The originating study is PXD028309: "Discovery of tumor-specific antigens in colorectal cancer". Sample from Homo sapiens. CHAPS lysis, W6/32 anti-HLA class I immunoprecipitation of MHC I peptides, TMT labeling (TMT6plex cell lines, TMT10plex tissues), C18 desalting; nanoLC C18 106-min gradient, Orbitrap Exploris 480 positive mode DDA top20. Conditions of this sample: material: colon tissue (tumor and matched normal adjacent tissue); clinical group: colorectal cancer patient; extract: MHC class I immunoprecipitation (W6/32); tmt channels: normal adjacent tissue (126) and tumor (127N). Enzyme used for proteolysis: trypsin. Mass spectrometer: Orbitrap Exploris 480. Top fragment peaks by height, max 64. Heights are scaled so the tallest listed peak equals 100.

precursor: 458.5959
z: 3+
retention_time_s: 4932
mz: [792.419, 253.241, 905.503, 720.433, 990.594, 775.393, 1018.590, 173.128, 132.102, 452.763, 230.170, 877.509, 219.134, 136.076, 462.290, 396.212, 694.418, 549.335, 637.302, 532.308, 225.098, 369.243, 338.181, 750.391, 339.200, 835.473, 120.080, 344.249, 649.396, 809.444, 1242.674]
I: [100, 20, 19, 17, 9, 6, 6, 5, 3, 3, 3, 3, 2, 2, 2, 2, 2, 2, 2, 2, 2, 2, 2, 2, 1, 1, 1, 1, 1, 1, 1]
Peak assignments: b(4) 792.419 | b(5) 905.503 | a(6) 990.594 | b(4)-NH3 775.393 | b(6) 1018.590 | y(1) 132.102 | cleaved tag 230.170 | a(5) 877.509 | y(2) 219.134 | immonium Y 136.076 | b(2) 549.335 | b(2)-NH3 532.308 | int. HS 225.098 | y(3)-H2O 338.181 | b(3)++ 339.200 | a(3) 649.396 | b(8) 1242.674
Matches:
1. (tmt)-RYQDIIHSI, 0.99
Modified residues: a TMT 6/10/11-plex tag on the N-terminus | Monoisotopic mass: 1372.7666 Da | Precursor error: -0.5 ppm | Share of listed intensity explained: 73% | Cleavages seen: 7 of 8 | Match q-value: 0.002 | From protein: Tyrosine-protein kinase BAZ1B (BAZ1B, Q9UIG0) | Residues: 1024-1032 | Taxon: Homo sapiens | Residues the ladder does not order: R1-Y2